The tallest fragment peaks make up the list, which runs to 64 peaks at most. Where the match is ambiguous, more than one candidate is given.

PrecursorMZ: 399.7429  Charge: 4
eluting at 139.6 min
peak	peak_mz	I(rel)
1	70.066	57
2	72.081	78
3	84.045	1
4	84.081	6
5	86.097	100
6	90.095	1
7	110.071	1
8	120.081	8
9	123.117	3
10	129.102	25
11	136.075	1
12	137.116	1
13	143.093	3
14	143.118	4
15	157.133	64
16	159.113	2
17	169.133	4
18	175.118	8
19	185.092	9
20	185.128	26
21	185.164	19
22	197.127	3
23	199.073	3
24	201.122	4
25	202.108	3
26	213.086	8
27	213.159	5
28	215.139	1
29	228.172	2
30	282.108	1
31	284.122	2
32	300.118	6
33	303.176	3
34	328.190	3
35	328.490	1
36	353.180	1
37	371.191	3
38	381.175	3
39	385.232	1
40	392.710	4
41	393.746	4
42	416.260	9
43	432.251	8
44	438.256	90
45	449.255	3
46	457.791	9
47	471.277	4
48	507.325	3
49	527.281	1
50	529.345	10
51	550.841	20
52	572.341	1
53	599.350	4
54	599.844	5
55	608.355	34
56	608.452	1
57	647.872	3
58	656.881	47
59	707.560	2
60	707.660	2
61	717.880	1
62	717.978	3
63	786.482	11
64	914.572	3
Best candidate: ALVPDSVKKELLQR
Estimated probability: 99%
Intensity explained: 87%
Bonds covered: 11 of 13
Source protein: Transcription and mRNA export factor ENY2 (ENY2, Q9NPA8)
Protein positions: 77-90
Taxon: Homo sapiens
Precursor neutral mass: 1594.942 Da
Fragment ions:
ion	m/z
Imm-L/I	86.10
y11 3+	438.26
Imm-V	72.08
a2	157.13
Imm-P	70.07
y11 2+	656.88
y10 2+	608.36
b2	185.13
y9 2+	550.84
internal LV-CO	185.16
y6	786.48
y4	529.35
y7 2+	457.79
internal PD-CO	185.09
y3	416.26
internal PD	213.09
y1	175.12
Imm-K-NH3	84.08
internal PDS	300.12
internal LV	213.16
y10-NH3 2+	599.84
y10-H2O 2+	599.35
y6 2+	393.75
internal VP-CO	169.13
y12 3+	471.28
y2	303.18
y11-H2O 2+	647.87
y7	914.57
y8 2+	507.33
internal VP	197.13
internal VK	228.17
Imm-E-H2O	84.05
internal PDS-H2O	282.11
y6-NH3 2+	385.23
internal PDSVK	527.28

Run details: Sample: Homo sapiens. Experimental condition: strain: U2OS; material: cells; method: SILAC labelling, Q Exactive. Protease used: trypsin. Note that fragmentation was by HCD.